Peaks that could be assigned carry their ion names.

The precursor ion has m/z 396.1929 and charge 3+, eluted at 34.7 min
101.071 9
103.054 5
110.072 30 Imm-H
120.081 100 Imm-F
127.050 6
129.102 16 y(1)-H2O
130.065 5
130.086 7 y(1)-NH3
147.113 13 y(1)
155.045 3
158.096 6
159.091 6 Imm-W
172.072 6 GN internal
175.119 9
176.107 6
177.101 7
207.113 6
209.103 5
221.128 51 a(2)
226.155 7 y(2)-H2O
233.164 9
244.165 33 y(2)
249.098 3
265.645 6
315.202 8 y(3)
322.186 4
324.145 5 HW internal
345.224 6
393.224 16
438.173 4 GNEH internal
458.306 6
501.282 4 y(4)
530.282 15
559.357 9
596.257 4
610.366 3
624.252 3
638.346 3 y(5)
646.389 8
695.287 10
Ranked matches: {"TFGNEHWAPK": "very high, 99%"}
Modified residues: none; Molecular formula: C55H75N15O15; Theoretical neutral mass: 1185.5567 Da; Precursor error: +0.1 ppm; Bonds covered: 5 of 9; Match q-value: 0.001; Source protein: Histidine-binding periplasmic protein (hisJ, P0AEU2); Organism: Escherichia coli

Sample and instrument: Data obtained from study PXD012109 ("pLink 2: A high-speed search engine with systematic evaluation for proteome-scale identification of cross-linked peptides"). Biological source: Escherichia coli. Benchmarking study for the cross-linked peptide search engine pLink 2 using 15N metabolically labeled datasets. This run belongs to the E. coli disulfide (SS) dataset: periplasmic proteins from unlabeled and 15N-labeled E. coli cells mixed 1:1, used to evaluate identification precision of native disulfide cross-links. The sample: material: periplasmic proteins; medium: M9 medium; mixed: unlabeled and 15N-labeled cells; fraction: 7. The digestion used trypsin. For these measurements the instrument was Q Exactive and fragmentation was done by HCD.